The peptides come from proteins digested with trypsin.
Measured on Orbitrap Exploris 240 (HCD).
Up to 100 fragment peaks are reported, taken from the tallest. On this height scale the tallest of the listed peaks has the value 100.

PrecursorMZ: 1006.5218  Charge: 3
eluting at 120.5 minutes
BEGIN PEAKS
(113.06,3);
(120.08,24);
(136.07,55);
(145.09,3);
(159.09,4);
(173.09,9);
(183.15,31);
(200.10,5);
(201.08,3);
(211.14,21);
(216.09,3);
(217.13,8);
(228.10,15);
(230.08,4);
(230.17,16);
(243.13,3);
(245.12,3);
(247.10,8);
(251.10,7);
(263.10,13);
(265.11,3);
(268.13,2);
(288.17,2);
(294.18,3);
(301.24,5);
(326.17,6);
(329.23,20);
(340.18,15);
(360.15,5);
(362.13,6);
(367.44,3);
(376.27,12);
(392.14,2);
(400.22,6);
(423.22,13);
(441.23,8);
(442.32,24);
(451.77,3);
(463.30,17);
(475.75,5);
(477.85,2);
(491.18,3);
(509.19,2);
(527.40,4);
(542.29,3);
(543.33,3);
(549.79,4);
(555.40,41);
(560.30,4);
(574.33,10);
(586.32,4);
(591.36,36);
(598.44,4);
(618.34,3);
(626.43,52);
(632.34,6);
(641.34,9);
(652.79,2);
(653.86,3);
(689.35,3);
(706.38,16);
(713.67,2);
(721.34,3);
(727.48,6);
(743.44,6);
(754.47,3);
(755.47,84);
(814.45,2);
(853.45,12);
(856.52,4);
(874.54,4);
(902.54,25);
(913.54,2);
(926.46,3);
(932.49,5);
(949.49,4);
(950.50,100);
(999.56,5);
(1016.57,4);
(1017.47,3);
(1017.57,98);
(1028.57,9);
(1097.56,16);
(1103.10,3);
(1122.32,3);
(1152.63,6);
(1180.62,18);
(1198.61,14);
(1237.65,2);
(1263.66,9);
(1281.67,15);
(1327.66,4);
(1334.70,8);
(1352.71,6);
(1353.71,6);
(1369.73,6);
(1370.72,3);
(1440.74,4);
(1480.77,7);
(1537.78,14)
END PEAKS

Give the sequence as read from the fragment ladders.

A precursor at m/z 1006.5218 with charge 3+ means a neutral mass of 3016.544 Da.

The y ladder begins at 19.018 (water plus a proton) and is read from the C-terminus:
y1 376.27: +357.25 = K(+229.16)
y2 463.30: +87.03 = S
y3 591.36: +128.06 = Q
y4 706.38: +115.02 = D
y5 853.45: +147.07 = F
y6 950.50: +97.05 = P
y7 1097.56: +147.06 = F
y8 1198.61: +101.05 = T
y9 1327.66: +129.05 = E
y10 1440.74: +113.08 = L/I
y11 1537.78: +97.04 = P
Going from the last y ion to the whole peptide (MH+): 1479.77 = a gap of unknown composition

b ladder, starting at 1.007 for a proton, read from the N-terminus:
b1 329.23: +328.22 = V with the terminal +229.16
b2 442.32: +113.09 = L/I
b3 555.40: +113.08 = L/I
b4 626.43: +71.03 = A
b5 755.47: +129.04 = E
b6 902.54: +147.07 = F
b7 1017.57: +115.03 = D
b8 1180.62: +163.05 = Y
b9 1281.67: +101.05 = T
b10 1352.71: +71.04 = A
b11 1480.77: +128.06 = Q

The peptide comes out as [TMT6plex]-VILAEFDYTAQPLETFPFDQSK[TMT6plex], calculated mass 3016.584 Da. These steps cannot tell L from I.

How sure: very strong, 99%
Ions assigned: [(376.27, "y1"), (463.30, "y2"), (591.36, "y3"), (706.38, "y4"), (853.45, "y5"), (950.50, "y6"), (475.75, "y6++"), (1097.56, "y7"), (1198.61, "y8"), (1327.66, "y9"), (1440.74, "y10"), (1537.78, "y11"), (329.23, "b1"), (442.32, "b2"), (555.40, "b3"), (626.43, "b4"), (755.47, "b5"), (902.54, "b6"), (1017.57, "b7"), (1180.62, "b8"), (1281.67, "b9"), (1352.71, "b10"), (1480.77, "b11"), (574.33, "y3-NH3"), (689.35, "y4-NH3"), (932.49, "y6-H2O"), (999.56, "b7-H2O"), (1263.66, "b9-H2O"), (1334.70, "b10-H2O"), (301.24, "a1"), (527.40, "a3"), (598.44, "a4"), (727.48, "a5"), (874.54, "a6"), (1152.63, "a8"), (145.09, "TA-CO internal"), (173.09, "TA internal"), (183.15, "PL-CO internal"), (200.10, "AQ internal"), (201.08, "AE internal"), (211.14, "PL internal"), (216.09, "QS internal"), (217.13, "FP-CO internal"), (243.13, "LE internal"), (245.12, "FP internal"), (247.10, "YT-H2O internal"), (263.10, "FD internal"), (265.11, "YT internal"), (340.18, "PLE internal"), (360.15, "PFD internal"), (392.14, "EFD internal"), (441.23, "PLET internal"), (120.08, "F immonium"), (136.07, "Y immonium"), (230.17, "intact tag"), (1353.71, "b10 iso1")]